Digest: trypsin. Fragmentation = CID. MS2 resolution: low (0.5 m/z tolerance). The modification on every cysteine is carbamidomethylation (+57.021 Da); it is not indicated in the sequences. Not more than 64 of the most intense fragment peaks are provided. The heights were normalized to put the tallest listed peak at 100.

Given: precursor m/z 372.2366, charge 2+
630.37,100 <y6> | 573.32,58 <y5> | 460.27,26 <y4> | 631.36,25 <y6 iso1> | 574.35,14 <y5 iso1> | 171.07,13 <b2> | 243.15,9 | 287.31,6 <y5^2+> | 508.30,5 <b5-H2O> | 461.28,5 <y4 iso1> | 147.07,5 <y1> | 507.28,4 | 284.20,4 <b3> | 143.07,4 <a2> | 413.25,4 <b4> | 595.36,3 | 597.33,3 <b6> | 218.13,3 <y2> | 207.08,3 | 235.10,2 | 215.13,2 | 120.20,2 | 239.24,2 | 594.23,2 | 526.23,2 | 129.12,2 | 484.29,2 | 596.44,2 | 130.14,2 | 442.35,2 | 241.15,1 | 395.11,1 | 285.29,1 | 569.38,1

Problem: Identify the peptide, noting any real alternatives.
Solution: LGLELAK
Conf.: very high, 99%

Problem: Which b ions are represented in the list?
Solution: b2, b3, b4 and b6.

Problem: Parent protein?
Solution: Adventurous gliding motility protein U (AZI85_14625, A0A150WTU0, Bdellovibrio bacteriovorus), residues 1027 to 1033; it is shared, with other genes numbering 2.

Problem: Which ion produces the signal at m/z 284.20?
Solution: m/z: 284.20 | Ion: b3 | Description: the first 3 residues (LGL), charge 1+

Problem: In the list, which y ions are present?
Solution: y1, y2, y4, y5 and y6.